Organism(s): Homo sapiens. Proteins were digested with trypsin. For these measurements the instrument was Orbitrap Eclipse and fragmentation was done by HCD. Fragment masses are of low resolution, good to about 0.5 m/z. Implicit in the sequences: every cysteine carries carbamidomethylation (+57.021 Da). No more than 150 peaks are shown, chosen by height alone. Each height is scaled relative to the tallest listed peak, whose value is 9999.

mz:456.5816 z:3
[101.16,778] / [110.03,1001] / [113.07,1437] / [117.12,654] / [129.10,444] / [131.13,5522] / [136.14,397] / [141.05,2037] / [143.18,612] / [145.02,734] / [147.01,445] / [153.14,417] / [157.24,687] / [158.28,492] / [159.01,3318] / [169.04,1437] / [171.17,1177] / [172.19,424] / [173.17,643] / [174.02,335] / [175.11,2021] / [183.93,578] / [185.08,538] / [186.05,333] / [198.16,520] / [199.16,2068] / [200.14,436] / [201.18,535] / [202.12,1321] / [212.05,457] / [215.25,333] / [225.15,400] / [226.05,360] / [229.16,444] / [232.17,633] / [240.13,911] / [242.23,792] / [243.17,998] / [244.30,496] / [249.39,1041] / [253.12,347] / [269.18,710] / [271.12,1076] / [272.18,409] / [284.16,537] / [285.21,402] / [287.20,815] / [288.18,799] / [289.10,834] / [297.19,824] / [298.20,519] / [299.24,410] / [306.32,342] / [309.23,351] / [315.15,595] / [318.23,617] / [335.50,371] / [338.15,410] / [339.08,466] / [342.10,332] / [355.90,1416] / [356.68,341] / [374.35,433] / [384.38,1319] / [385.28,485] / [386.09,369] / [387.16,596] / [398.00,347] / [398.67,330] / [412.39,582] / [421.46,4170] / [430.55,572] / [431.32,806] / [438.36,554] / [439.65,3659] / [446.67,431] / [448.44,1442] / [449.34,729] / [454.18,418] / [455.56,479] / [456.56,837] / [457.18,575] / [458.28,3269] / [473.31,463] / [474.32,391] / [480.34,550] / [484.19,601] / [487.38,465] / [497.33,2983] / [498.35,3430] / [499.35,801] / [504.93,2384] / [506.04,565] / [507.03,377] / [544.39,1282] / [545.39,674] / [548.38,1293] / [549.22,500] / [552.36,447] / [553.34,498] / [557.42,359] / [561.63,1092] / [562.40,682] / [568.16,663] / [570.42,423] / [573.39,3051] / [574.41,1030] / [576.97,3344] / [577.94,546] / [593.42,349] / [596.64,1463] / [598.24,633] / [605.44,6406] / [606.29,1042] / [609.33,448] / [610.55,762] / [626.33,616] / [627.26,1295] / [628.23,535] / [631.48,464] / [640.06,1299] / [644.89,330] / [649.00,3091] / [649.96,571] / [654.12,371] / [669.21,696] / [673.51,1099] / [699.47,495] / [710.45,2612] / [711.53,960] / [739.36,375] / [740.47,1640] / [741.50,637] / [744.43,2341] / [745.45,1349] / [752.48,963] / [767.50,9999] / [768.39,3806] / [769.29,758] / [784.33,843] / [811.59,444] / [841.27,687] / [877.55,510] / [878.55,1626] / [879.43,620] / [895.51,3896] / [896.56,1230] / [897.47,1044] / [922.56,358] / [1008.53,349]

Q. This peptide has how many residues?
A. 14 residues.

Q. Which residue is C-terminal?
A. Arginine (R)

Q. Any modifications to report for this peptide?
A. No modification to report.

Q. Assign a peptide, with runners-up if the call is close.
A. ASEVGEPPAGKVAR
Match confidence: very strong
Other possibilities: none close

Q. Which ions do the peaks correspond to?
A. 131.13 a(2)+, 141.05 b(2)-H2O+, 159.01 b(2)+, 175.11 y(1)+, 384.38 b(8)++, 448.44 b(10)++, 473.31 y(4)+, 573.39 b(6)+, 574.41 b(6)+ isotope, 605.44 y(12)++, 649.00 y(13)++, 767.50 b(8)+, 768.39 b(8)+ isotope, 895.51 b(10)+, 896.56 b(10)+ isotope

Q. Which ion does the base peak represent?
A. The peak at m/z 767.50 belongs to b(8)+, i.e. the first 8 residues (ASEVGEPP), charge 1+.

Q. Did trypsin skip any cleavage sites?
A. Yes, 1: after K11.